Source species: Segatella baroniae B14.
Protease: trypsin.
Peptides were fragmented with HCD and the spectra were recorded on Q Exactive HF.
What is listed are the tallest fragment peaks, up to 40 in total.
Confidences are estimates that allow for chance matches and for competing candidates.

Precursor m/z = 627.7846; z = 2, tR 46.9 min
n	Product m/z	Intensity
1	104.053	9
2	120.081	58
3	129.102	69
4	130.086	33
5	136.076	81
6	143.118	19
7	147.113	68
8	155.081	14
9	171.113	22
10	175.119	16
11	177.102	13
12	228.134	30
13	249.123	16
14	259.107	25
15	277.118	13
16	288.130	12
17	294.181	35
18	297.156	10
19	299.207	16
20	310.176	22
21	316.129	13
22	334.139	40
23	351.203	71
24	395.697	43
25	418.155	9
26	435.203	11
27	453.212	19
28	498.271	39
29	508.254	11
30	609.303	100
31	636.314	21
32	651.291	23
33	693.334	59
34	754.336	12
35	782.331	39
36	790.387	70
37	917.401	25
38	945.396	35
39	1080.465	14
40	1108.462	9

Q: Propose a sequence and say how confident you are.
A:
1. RMEAYMYYK (confidence 0.99)

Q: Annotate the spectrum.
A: Imm-M (104.05); y1-H2O (129.10); y1-NH3 (130.09); Imm-Y (136.08); y1 (147.11); y2 (310.18); b5 (651.29); a6 (754.34); b6 (782.33); a7 (917.40); b7 (945.40); a8 (1080.47); b8 (1108.46)
Probable second peptide in the scan: VAGVSVTSNDGTPGGATTMR, charge 3, m/z 626.64; its peaks: b2 (171.11); y1 (175.12); b3 (228.13); y4 (508.25); y6 (636.31); y7 (693.33); y8 (790.39)